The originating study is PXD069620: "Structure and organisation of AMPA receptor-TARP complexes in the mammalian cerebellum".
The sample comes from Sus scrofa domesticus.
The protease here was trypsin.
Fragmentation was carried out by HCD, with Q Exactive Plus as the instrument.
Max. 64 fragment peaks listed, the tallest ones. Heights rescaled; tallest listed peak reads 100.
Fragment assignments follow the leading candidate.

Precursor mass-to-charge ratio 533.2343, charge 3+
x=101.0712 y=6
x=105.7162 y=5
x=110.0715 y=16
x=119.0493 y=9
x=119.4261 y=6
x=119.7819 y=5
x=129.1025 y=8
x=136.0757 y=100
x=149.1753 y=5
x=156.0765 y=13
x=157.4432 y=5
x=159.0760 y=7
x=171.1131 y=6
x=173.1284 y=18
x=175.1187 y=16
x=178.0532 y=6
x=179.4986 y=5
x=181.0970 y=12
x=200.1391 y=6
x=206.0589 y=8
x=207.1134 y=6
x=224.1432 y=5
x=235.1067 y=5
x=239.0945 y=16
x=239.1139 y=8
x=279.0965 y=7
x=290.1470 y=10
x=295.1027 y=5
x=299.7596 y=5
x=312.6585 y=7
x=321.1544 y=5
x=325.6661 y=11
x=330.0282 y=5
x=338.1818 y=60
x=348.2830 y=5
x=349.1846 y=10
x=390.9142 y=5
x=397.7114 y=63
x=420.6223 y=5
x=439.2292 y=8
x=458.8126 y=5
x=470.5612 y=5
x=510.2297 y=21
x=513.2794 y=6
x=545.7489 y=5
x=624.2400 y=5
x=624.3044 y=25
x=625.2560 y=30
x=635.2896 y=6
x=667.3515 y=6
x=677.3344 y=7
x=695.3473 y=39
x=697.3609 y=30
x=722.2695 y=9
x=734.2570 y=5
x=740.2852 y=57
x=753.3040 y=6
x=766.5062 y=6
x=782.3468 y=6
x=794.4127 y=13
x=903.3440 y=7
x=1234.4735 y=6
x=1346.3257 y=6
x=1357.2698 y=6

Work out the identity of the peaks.
136.0757  imm Y
338.1818  b3
740.2852  y6
695.3473  b7
625.2560  y5
624.3044  b6
510.2297  y4
173.1284  a2
110.0715  imm H
175.1187  y1
722.2695  y6-H2O
439.2292  b4
239.1139  TH internal
312.6585  b6++
279.0965  YD internal
903.3440  y7
159.0760  TG internal
677.3344  b7-H2O
207.1134  AY-CO internal
101.0712  imm Q
667.3515  a7
321.1544  y2-NH3
235.1067  AY internal

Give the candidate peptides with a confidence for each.
VTHTGQAYDDGDYR
Confidence: 99%